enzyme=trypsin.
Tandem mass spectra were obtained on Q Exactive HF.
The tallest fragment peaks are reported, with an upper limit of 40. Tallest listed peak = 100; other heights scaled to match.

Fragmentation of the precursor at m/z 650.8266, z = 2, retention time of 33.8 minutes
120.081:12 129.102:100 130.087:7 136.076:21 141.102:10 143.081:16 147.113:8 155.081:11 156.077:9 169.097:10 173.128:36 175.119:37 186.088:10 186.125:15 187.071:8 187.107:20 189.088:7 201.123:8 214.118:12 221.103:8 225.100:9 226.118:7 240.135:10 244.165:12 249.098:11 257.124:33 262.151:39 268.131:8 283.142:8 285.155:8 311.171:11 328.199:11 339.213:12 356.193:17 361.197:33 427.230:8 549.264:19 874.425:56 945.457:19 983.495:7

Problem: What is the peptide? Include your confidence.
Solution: {"AANVAPLDTADSR": "99%"}

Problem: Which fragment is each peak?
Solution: 143.08 [b2], 175.12 [y1], 257.12 [b3], 262.15 [y2], 285.16 [int(ANV)], 328.20 [a4], 356.19 [b4], 427.23 [b5], 549.26 [y5], 874.43 [y8], 945.46 [y9]

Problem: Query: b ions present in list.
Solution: b2, b3, b4 and b5.